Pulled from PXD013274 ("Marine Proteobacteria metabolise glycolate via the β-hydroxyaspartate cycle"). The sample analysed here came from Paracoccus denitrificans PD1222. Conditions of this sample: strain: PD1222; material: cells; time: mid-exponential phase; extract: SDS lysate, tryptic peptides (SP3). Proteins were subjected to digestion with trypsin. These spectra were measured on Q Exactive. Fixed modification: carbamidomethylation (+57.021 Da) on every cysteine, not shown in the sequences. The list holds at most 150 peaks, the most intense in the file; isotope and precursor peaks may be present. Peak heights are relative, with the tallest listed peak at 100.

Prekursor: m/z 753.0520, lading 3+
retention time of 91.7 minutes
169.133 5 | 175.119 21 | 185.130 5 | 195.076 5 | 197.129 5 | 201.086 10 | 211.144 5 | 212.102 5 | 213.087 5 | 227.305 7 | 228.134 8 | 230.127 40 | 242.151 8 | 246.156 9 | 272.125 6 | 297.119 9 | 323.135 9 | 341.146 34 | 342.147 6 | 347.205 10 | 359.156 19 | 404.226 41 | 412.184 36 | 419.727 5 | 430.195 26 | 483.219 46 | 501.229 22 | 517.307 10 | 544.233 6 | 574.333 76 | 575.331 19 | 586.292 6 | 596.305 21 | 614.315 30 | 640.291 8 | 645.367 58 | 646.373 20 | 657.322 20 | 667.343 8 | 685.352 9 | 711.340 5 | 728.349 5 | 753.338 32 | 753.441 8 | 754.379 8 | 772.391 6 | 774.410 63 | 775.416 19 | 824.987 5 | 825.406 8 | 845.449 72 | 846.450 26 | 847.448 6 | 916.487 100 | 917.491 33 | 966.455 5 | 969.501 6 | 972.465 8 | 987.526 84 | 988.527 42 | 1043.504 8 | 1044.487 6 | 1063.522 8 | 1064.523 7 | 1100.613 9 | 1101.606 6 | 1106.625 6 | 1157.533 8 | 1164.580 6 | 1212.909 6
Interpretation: ETQAALASAEANLAAAEAGIGTAR (almost certain, 99%)
Modified residues: none | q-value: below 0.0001 | Protein: Secretion protein HlyD family protein (Pden_4685, A1BB52) | Residues: 237-260 | Organism: Paracoccus denitrificans | Neutral mass: 2256.134 Da | Order not shown by the fragments: E1-Q3, A9-E10
Ions assigned: y1 = 175.119 | AL internal = 185.130 | AE internal = 201.086 | b2-H2O = 213.087 | NL internal = 228.134 | AGI internal = 242.151 | y2 = 246.156 | AEA internal = 272.125 | b3-H2O = 341.146 | b3-H2O M+1 = 342.147 | y3 = 347.205 | b3 = 359.156 | y4 = 404.226 | b4-H2O = 412.184 | b4 = 430.195 | b5-H2O = 483.219 | b5 = 501.229 | y5 = 517.307 | y6 = 574.333 | y6 M+1 = 575.331 | b6-H2O = 596.305 | b6 = 614.315 | y7 = 645.367 | y7 M+1 = 646.373 | b7-H2O = 667.343 | b7 = 685.352 | b8 = 772.391 | y8 = 774.410 | y8 M+1 = 775.416 | b9-H2O = 825.406 | y9 = 845.449 | y9 M+1 = 846.450 | y9 M+2 = 847.448 | y10 = 916.487 | y10 M+1 = 917.491 | b10 = 972.465 | y11 = 987.526 | y11 M+1 = 988.527 | b11 = 1043.504 | y12 = 1100.613 | b12 = 1157.533